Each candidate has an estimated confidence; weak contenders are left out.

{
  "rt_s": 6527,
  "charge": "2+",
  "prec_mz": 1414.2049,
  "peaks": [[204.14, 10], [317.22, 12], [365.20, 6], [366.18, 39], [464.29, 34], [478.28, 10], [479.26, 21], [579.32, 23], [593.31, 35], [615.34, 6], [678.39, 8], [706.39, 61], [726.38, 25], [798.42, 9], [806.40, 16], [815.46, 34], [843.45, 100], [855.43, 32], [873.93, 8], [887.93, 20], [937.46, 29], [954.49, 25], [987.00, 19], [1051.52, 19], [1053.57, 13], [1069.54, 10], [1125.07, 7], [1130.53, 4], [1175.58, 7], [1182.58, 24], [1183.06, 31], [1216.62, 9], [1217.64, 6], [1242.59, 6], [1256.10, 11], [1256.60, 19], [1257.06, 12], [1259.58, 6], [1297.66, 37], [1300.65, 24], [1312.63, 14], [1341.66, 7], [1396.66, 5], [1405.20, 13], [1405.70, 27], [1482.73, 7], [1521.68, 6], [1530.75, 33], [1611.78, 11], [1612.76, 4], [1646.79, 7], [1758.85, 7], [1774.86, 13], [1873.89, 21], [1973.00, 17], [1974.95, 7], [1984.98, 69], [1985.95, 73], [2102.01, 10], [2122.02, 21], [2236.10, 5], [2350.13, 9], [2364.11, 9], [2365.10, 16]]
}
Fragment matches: [(843.45, "b7"), (1984.98, "y17"), (706.39, "b6"), (366.18, "b3"), (1297.66, "b11"), (593.31, "b5"), (815.46, "a7"), (464.29, "y4"), (1530.75, "y13"), (855.43, "y7"), (937.46, "b16^2"), (1405.70, "precursor-NH3^2"), (954.49, "y8"), (726.38, "y6"), (1182.58, "b20^2"), (579.32, "y5"), (2122.02, "y18"), (479.26, "b4"), (1873.89, "b16"), (887.93, "b15^2"), (987.00, "b17^2"), (1256.60, "b21^2 iso1"), (1051.52, "b18^2"), (1973.00, "b17"), (806.40, "b14^2"), (2365.10, "b20 iso1"), (1312.63, "b22^2"), (1774.86, "b15"), (1405.20, "precursor-H2O^2"), (1053.57, "y9"), (317.22, "y3"), (1256.10, "b21^2"), (1611.78, "b14"), (1069.54, "b9"), (204.14, "y2"), (2102.01, "b18"), (478.28, "int HINL"), (2364.11, "b20"), (1216.62, "y10"), (678.39, "a6"), (1758.85, "y15"), (1482.73, "b13"), (1125.07, "b19^2"), (365.20, "int HIN")]
Top candidate: VEHINLHPELDGQEYVVEFDFLGK (prob. 0.99)
PTMs: none
Molecular formula: C130H191N31O40
Theoretical neutral mass: 2826.3865 Da
Intensity explained: 80%
Bond coverage: 17 of 23
Source protein: DNA topoisomerase 1 (TOP1, P11387)
Protein positions: 509-532
Organism: Homo sapiens
Stretches of unproven order: V1-H3, P8-E9, L10-D11, G12-Q13, G23-K24

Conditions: The specimen is from Homo sapiens. Method development for a DNA pull-down combined with on-bead digestion and dimethyl labeling or label-free LC-MS/MS quantification to identify transcription factors binding specific DNA motifs. Pull-down conditions (digestion, detergent, extract and DNA amounts) are optimised with an SP1 motif, then applied to GATA1, RUNX1 and SP1 motifs in K562 cells, primary foreskin fibroblasts and PBMCs, alongside deep nuclear proteomes of K562 and PBMCs. Recorded for this sample: treatment: SP1 motif DNA; method: label-free; reduction/alkylation: TCEP and MMTS. The protease here was trypsin. Peptides were fragmented with HCD.